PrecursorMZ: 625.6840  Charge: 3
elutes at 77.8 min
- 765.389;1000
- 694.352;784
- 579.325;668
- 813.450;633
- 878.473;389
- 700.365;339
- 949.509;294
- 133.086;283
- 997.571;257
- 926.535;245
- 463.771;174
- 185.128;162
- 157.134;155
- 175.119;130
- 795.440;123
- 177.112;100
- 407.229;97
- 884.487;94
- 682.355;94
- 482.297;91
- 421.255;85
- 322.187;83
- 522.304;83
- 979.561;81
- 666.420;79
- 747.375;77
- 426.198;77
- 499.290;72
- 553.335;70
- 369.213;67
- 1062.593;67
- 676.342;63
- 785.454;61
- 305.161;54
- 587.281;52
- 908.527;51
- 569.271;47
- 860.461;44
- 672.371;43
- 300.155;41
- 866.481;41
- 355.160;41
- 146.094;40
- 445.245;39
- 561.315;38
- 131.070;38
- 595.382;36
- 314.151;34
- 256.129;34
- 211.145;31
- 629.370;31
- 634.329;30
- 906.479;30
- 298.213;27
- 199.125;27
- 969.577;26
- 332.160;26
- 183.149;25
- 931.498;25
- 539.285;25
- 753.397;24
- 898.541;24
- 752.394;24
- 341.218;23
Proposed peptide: LPSFPSAILALADGTVFR - confident
Precursor mass error: -0.0 ppm | Taxon: Cupriavidus necator | Observed mass: 1874.030 Da | Order taken from the database: L1-P2, S3-F4, P5-A7
Peak labels: 157.134: int(AI-CO) | 175.119: y1 | 183.149: a2 | 185.128: int(AI) | 211.145: b2 | 256.129: int(PSA) | 298.213: int(AIL) | 300.155: int(LAD) | 305.161: y2-NH3 | 314.151: int(PSF-H2O) | 322.187: y2 | 332.160: int(PSF) | 369.213: int(PSAI) | 421.255: y3 | 445.245: b4 | 482.297: int(PSAIL) | 522.304: y4 | 553.335: int(PSAILA) | 561.315: y5-H2O | 579.325: y5 | 587.281: int(PSFPSA) | 672.371: a7 | 676.342: y6-H2O | 682.355: b7-H2O | 694.352: y6 | 700.365: b7 | 747.375: y7-H2O | 765.389: y7 | 785.454: a8 | 795.440: b8-H2O | 813.450: b8 | 860.461: y8-H2O | 878.473: y8 | 898.541: a9 | 908.527: b9-H2O | 926.535: b9 | 931.498: y9-H2O | 949.509: y9 | 969.577: a10 | 979.561: b10-H2O | 997.571: b10 | 1062.593: y10

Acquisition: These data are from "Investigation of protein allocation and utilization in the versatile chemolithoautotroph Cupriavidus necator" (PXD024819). Organism(s): Cupriavidus necator H16. Conditions of this sample: strain: H16 (DSM 428); genome: GCA_000009285.2; material: whole cells; setting: chemostat steady state; medium: minimal medium, ammonium limitation (fructose carbon source); dilution rate: 0.25 per hour. The protein sample was treated with trypsin for digestion. Mass spectrometer Q Exactive HF, fragmentation HCD.